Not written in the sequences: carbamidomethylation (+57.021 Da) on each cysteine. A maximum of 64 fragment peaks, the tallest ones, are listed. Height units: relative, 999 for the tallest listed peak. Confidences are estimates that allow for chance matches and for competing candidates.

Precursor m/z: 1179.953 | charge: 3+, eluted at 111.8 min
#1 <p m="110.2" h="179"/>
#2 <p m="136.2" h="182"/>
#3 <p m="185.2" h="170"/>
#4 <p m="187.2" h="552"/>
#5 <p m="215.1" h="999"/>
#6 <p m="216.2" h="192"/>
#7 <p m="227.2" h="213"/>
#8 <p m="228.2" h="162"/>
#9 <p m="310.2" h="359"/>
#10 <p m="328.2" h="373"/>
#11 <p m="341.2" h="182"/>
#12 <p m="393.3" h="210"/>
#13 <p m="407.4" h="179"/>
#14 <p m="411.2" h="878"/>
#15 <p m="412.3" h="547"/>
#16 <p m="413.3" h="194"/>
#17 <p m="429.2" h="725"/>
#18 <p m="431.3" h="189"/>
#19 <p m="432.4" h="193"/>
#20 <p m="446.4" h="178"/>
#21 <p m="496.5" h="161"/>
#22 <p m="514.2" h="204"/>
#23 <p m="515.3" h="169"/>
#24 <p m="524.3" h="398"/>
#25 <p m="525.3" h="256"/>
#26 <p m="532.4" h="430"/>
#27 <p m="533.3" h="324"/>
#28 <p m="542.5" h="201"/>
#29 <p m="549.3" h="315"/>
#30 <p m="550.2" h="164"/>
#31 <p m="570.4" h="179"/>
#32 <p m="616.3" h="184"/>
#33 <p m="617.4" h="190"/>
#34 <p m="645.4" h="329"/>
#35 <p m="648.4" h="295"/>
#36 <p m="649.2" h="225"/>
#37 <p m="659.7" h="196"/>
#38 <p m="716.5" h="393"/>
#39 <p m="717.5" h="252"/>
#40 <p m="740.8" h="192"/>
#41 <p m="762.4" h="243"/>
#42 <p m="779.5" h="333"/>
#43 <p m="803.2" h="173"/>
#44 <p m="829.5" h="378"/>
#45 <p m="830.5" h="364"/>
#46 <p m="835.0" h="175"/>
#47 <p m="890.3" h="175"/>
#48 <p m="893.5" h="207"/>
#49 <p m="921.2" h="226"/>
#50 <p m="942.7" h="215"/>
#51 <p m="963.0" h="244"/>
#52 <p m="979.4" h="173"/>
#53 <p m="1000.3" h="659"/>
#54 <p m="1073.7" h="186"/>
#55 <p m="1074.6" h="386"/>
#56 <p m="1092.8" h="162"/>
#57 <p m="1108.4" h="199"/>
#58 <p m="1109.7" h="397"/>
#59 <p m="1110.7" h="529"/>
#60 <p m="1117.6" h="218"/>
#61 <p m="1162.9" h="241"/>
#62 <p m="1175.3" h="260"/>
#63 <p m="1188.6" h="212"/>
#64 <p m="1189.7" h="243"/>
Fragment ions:
ion	m/z
y4	431.3
y5	532.4
y6	645.4
y7	716.5
y8	829.5
y9	942.7
y11	1188.6
y20^2+	1109.7
y21^2+	1175.3
b2	215.1
b3	328.2
b4	429.2
b5	542.5
b11	1189.7
y5-H2O	514.2
b3-H2O	310.2
b4-H2O	411.2
b5-H2O	524.3
a2	187.2
Interpretation: TLITLPENAHVMPPLVIEDEHDMLLAITQAGR
Posterior probability: 90%
Molecular formula: C156H257N41O48S2; Monoisotopic mass: 3536.8371 Da; Share of listed intensity explained: 42%; Backbone bonds with an ion: 13 of 31

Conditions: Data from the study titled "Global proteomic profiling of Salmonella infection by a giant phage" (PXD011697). Sample from Salmonella phage SPN3US. Conditions of this sample: material: cells; medium: M9CA medium with glucose. Digestion: trypsin. Source instrument: Orbitrap Fusion Lumos. Low-resolution MS/MS; allow 0.5 m/z on fragment masses.